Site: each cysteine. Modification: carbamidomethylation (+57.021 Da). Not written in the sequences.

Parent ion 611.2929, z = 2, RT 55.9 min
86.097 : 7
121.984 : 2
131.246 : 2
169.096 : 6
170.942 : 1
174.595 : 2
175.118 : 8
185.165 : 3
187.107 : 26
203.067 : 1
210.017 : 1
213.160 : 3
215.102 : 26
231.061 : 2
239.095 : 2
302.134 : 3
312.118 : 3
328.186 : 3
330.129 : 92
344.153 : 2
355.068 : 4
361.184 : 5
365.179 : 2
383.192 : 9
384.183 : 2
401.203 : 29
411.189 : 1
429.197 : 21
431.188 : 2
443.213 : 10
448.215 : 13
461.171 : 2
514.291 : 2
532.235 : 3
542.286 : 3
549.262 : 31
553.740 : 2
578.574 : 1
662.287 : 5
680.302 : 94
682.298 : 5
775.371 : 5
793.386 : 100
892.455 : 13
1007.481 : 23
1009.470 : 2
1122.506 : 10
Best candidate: VDDVIMTSGER
Estimated probability: 0.99
Alternatives: none
Modifications: none
Elemental formula: C49H84N14O20S
Calculated monoisotopic mass: 1220.5707 Da
Precursor error: +0.4 ppm
Cleavages seen: 9 of 10
Source protein: acetate--CoA ligase (BATR1942_12650, A0ABM5M020)
Location: 456-466
Protein's organism: Bacillus atrophaeus
Residues the ladder does not order: G9-E10
Ions assigned:
175.118,y1
361.184,y3
448.215,y4
549.262,y5
680.302,y6
793.386,y7
892.455,y8
1007.481,y9
1122.506,y10
215.102,b2
330.129,b3
429.197,b4
542.286,b5
344.153,y3-NH3
431.188,y4-NH3
532.235,y5-NH3
662.287,y6-H2O
775.371,y7-H2O
312.118,b3-H2O
411.189,b4-H2O
187.107,a2
302.134,a3
401.203,a4
185.165,int(VI-CO)
203.067,int(DD-CO)
213.160,int(VI)
231.061,int(DD)
328.186,int(DVI)
443.213,int(DDVI)
86.097,imm(L/I)

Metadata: Source species: Bacillus atrophaeus ATCC 9372. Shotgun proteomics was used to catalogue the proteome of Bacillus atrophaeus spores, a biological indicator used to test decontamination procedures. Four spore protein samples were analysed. The sample was digested using trypsin. Mass spectrometer: Q Exactive HF.